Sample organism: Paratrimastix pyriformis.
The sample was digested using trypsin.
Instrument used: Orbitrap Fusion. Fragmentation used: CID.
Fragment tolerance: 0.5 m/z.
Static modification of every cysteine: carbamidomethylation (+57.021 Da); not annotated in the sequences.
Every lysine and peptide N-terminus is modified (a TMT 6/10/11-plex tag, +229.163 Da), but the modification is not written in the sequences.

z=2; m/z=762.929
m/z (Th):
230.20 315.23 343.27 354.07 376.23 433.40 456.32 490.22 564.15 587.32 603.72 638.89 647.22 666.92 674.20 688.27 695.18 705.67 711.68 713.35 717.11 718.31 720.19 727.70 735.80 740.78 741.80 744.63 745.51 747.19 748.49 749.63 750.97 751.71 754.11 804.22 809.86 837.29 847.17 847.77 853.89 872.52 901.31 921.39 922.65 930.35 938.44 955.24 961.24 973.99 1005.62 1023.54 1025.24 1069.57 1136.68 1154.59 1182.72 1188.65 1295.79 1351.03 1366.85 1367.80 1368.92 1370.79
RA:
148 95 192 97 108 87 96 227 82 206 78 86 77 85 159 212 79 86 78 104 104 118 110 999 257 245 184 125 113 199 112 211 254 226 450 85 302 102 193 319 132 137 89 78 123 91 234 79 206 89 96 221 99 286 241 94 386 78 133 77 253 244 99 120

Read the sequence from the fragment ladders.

The precursor ion (m/z 762.929, charge 2+) has a neutral mass of 1523.843 Da.

y-ion ladder, read starting at the C-terminus, from H2O plus a proton (19.018):
y(n) 674.20: +655.18 = residues left unassigned
y(n) 837.29: +163.09 = Y
y(n) 938.44: +101.15 = T
y(n) 1069.57: +131.13 = M
y(n) 1182.72: +113.15 = L/I
MH+ - last y ion: 342.13 = L/I with the terminal +229.16

b ladder as read from the N-terminus, with a proton (1.007) as the base:
b1 343.27: +342.26 = L/I with the terminal +229.16
b2 456.32: +113.05 = L/I
b3 587.32: +131.00 = M
b4 688.27: +100.95 = T
b6 922.65: +234.38 = a mass that would fit A + Y, or F + S, or H + P, or M(+15.99) + S
b7 1023.54: +100.89 = T
b8 1154.59: +131.05 = M
Whole peptide (MH+, less water) minus the last b ion: 352.25 = residues left unassigned

Between the cleavages of b 922.65 and y 674.20, by the precursor mass: 70.99 = A

Sequence with mass gaps: LLMTYATM[352.25]. Leu and Ile weigh the same, so both are written L.

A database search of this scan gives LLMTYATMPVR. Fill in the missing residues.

PVR accounts for the 352.25 gap (calc. 352.222).
Calculated mass 1523.841 Da; observed 1523.843 Da.

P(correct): 99%
Peak assignments: a1 315.23, b1 343.27, b2 456.32, b3 587.32, y6 674.20, b4 688.27, p-18^2 754.11, y7 837.29, y8-17 921.39, b6 922.65, y8 938.44, b7-18 1005.62, b7 1023.54, y9 1069.57, b8-18 1136.68, b8 1154.59, y10 1182.72